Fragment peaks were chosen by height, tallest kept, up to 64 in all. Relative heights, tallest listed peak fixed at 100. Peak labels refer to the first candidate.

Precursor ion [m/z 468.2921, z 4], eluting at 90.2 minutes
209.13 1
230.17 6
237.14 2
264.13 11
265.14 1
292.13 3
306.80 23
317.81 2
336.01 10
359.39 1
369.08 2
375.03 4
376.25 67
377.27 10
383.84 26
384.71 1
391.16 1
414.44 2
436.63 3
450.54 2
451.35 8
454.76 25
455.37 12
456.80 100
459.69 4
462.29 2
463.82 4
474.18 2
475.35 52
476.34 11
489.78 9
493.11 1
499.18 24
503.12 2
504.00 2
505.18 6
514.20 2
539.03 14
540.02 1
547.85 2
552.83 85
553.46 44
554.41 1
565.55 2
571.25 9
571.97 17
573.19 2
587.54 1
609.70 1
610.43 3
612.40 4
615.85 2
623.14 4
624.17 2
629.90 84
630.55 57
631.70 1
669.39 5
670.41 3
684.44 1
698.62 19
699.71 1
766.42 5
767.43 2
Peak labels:
- 552.83: b6²⁺
- 629.90: b8²⁺
- 376.25: y1
- 475.35: y2
- 383.84: y5²⁺
- 454.76: b4²⁺
- 499.18: b10³⁺
- 306.80: y3²⁺
- 698.62: b9²⁺
- 476.34: y2 isotope
- 377.27: y1 isotope
- 669.39: y4
- 766.42: y5
- 612.40: y3
- 670.41: y4 isotope
- 767.43: y5 isotope
Candidate: [+229.1629]-TYGK[+229.1629]PVPGHVK[+229.1629] (confidence 0.99)
PTMs: a TMT 6/10/11-plex tag on the N-terminus, a TMT 6/10/11-plex tag on K4 and a TMT 6/10/11-plex tag on K11
Chemical formula: C79[13C]12H147N18[15N]3O20
Explained intensity: 54%
Bonds covered: 6 of 10
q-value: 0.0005
Precursor neutral mass: 1869.139 Da

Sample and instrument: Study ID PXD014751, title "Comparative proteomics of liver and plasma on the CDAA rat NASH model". In terms of species, the sample is from Rattus norvegicus. The sample: strain: Han Wistar (RjHan:WI); time: 12 weeks on diet; diet: CDAA and CSAA animals mixed in one TMT plex. Digestion protease: trypsin. Data were collected with CID fragmentation on Orbitrap Fusion Lumos. Fragments were measured at unit resolution, so match them within 0.5 m/z.